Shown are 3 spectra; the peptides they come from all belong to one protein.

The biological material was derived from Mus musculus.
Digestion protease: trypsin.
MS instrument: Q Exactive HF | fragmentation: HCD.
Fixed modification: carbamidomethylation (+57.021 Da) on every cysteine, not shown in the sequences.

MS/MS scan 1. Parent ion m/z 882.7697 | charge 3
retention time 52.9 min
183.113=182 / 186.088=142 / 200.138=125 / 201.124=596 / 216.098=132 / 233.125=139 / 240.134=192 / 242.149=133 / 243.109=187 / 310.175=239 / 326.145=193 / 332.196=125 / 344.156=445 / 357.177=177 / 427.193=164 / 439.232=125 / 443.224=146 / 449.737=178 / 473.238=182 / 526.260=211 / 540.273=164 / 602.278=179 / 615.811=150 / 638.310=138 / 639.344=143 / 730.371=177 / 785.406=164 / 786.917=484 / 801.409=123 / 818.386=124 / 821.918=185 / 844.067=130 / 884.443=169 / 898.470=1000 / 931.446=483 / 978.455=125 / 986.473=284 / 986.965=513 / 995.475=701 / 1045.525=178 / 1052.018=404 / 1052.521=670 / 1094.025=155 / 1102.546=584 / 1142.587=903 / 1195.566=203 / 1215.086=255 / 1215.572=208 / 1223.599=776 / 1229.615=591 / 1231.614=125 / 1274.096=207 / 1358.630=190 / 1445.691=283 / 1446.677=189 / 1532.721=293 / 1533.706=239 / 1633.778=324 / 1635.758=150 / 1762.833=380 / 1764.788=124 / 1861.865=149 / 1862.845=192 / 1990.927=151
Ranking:
#1 VTGGQTIQVETSSESPFPAKEYYK, 0.99
Peak annotations:
310.175,y2
473.238,y3
602.278,y4
730.371,y5
801.409,y6
898.470,y7
449.737,y7++
1045.525,y8
1142.587,y9
1229.615,y10
1445.691,y12
1532.721,y13
1633.778,y14
1762.833,y15
1861.865,y16
931.446,y16++
995.475,y17++
1052.018,y18++
1102.546,y19++
1223.599,y22++
1274.096,y23++
201.124,b2
443.224,b5
785.406,b8
357.177,y5-NH3++
986.473,y17-H2O++
986.965,y17-NH3++
1094.025,y19-NH3++
1215.086,y22-NH3++
183.113,b2-H2O
240.134,b3-H2O
526.260,b6-H2O
639.344,b7-H2O
186.088,internal GQ
200.138,internal AK
216.098,internal TGG
242.149,internal IQ
243.109,internal GGQ
344.156,internal TGGQ
1052.521,y18++ 13C

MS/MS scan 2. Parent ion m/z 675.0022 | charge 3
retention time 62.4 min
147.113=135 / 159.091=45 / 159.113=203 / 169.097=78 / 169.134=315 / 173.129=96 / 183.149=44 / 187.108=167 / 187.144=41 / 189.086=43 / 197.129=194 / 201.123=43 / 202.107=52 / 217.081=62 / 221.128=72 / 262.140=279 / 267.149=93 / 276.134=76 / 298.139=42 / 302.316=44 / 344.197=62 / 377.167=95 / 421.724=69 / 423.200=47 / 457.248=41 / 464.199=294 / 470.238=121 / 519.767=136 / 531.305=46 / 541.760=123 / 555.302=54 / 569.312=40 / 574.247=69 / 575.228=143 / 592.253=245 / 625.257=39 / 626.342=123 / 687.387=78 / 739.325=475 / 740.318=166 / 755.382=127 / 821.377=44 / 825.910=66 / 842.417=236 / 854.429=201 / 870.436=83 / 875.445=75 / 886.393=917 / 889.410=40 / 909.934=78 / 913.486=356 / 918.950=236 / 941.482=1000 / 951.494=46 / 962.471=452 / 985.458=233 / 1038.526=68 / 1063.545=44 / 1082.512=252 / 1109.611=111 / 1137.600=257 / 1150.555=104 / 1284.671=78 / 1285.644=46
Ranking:
#1 VSEGPRPFAPVFFQSDDK, 0.99
Peak annotations:
147.113,y1
262.140,y2
377.167,y3
189.086,y3++
464.199,y4
592.253,y5
739.325,y6
886.393,y7
985.458,y8
1082.512,y9
541.760,y9++
825.910,y14++
854.429,y15++
918.950,y16++
962.471,y17++
187.108,b2
870.436,b8
941.482,b9
1038.526,b10
519.767,b10++
1137.600,b11
569.312,b11++
1284.671,b12
574.247,y5-H2O
575.228,y5-NH3
909.934,y16-H2O++
169.097,b2-H2O
298.139,b3-H2O
159.113,a2
913.486,a9
1109.611,a11
169.134,internal PV-CO
197.129,internal PV
217.081,internal SE
276.134,internal FQ
344.197,internal PVF
423.200,internal FFQ

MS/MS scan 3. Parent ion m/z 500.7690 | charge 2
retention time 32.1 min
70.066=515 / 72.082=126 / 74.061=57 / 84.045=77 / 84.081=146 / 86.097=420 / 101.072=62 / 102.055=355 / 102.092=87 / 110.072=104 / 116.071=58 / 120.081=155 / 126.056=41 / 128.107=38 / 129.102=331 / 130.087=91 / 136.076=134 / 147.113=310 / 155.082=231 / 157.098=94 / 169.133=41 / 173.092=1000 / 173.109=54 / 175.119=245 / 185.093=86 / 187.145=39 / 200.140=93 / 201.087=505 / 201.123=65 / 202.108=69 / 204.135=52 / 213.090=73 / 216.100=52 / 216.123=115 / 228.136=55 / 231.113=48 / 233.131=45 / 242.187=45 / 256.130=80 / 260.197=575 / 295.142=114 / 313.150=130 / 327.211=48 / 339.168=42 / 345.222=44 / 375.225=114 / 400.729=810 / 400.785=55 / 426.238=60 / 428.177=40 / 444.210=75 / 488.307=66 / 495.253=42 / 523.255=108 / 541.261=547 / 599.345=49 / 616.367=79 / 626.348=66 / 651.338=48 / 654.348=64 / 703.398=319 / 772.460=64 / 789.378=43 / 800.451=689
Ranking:
#1 AEPSQLDIK, 0.99
Peak annotations:
147.113,y1
260.197,y2
375.225,y3
488.307,y4
616.367,y5
703.398,y6
800.451,y7
400.729,y7++
201.087,b2
129.102,y1-H2O
130.087,y1-NH3
242.187,y2-H2O
599.345,y5-NH3
173.092,a2
157.098,internal PS-CO
185.093,internal PS
295.142,internal PSQ-H2O
313.150,internal PSQ
426.238,internal PSQL
444.210,internal SQLD
541.261,internal PSQLD
654.348,internal PSQLDI
70.066,P immonium
84.045,E-H2O immonium
84.081,K-NH3 immonium
86.097,L/I immonium
101.072,Q immonium
102.055,E immonium

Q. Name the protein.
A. Microtubule-associated protein 2 (Map2, P20357).